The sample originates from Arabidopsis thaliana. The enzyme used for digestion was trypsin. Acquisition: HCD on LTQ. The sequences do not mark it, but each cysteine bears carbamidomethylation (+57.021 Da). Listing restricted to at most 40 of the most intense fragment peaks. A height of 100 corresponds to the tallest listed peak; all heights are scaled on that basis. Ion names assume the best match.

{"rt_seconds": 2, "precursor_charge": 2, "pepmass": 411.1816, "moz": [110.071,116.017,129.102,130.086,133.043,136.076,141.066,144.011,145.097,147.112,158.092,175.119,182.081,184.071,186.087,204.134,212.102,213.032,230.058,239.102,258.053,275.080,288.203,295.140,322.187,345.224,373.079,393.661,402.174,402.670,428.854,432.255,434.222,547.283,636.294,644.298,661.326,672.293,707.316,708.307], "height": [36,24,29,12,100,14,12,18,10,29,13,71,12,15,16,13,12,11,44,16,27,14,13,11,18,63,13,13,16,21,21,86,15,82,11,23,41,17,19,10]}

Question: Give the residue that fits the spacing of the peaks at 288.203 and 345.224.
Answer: The residue matching the gap of 57.021 is glycine (G), residue mass 57.021.

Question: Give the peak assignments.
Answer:
y1+	175.12
y2+	288.20
y3+	345.22
y4+	432.26
y5+	547.28
y6+	661.33
b2+	275.08
y1-NH3+	158.09
y6-NH3+	644.30
b2-NH3+	258.05
b3-NH3+	373.08
a1+	133.04
parent-H2O++	402.17
parent-NH3++	402.67

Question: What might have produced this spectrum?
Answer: CNDSGIR (confidence 0.99)

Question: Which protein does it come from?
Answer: Protein ECERIFERUM 2 (CER2, Q39048), residues 97 to 103 (shared; other genes: 1).

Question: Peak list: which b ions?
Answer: b2.

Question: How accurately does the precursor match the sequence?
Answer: m/z (calc) = 411.1822; error = -1.3 ppm.

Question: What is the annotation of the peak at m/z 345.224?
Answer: The ion y3+ gives the peak at m/z 345.224; it corresponds to the last 3 residues (GIR), charge 1+.